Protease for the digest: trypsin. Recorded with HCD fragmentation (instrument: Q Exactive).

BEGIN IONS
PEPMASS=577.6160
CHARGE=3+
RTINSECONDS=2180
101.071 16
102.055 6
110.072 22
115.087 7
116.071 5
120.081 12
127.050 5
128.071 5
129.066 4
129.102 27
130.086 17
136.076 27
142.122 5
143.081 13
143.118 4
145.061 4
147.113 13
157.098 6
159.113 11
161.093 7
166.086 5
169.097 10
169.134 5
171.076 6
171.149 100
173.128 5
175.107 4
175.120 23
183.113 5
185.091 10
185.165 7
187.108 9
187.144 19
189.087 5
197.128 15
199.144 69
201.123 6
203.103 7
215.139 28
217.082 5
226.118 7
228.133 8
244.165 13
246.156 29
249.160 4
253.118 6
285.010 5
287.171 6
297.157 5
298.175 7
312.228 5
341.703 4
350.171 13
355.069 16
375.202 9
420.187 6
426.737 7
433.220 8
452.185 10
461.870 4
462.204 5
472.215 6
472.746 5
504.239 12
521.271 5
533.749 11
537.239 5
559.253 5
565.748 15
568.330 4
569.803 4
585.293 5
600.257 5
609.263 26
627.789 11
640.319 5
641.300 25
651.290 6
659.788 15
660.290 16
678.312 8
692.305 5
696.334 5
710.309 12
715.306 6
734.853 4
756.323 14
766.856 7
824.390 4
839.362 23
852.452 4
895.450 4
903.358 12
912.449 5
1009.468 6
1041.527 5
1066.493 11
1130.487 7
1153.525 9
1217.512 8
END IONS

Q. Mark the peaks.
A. 171.149: a2; 199.144: b2; 246.156: y2; 609.263: y11^2; 641.300: y5; 839.362: y7-CH4SO; 175.120: y1; 110.072: immonium H; 660.290: y12^2+i; 659.788: y12^2; 565.748: y10^2; 756.323: y6; 710.309: y13^2; 903.358: y7; 504.239: y4; 533.749: y10-CH4SO^2; 1066.493: y10-CH4SO; 627.789: y12-CH4SO^2; 452.185: y7^2; 1153.525: y11-CH4SO; 375.202: y3; 1217.512: y11; 678.312: y13-CH4SO^2; 228.133: int(GGI); 1130.487: y10; 766.856: y14^2; 1009.468: y9-CH4SO; 420.187: y7-CH4SO^2; 102.055: immonium E; 537.239: y9^2; 600.257: y11-H2O^2; 312.228: b3; 734.853: y14-CH4SO^2

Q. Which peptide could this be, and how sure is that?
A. VVLTTSGGIM(+15.99)DHEEAR, 0.99

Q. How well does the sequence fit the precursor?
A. The calculated value is m/z 577.6174, and the resulting error is -2.5 ppm.

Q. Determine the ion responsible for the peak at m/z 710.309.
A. Assignment for m/z 710.309: y13^2, i.e. the last 13 residues (TTSGGIMDHEEAR), charge 2+.